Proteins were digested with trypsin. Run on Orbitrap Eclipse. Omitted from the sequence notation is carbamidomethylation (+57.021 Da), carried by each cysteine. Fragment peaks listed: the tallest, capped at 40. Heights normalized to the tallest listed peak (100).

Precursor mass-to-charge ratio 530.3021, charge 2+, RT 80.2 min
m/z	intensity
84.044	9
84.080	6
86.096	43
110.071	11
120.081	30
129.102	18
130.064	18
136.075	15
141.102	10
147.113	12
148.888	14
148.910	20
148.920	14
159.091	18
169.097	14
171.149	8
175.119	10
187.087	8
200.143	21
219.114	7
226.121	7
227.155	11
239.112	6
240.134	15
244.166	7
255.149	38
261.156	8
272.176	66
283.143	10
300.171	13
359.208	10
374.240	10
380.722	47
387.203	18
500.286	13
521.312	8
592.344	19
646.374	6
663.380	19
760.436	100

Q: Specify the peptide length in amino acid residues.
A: It contains 9 residues.

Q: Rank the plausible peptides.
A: WLPAAFLNK
Assignment confidence: 99%

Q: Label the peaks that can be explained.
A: 147.113 y1, 261.156 y2, 374.240 y3, 521.312 y4, 592.344 y5, 663.380 y6, 760.436 y7, 380.722 y7 2+, 300.171 b2, 129.102 y1-H2O, 272.176 a2, 141.102 internal PA-CO, 169.097 internal PA, 219.114 internal AF, 240.134 internal PAA, 387.203 internal PAAF, 500.286 internal PAAFL, 84.080 immonium K-NH3, 86.096 immonium L/I, 120.081 immonium F, 159.091 immonium W

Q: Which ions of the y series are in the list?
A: y1, y2, y3, y4, y5, y6 and y7.

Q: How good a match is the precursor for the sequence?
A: theoretical_mz=530.3029; error=-1.6 ppm.

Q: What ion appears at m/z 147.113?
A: The ion y1 accounts for m/z 147.113: the last residue (K), charge 1+.

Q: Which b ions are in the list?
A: b2.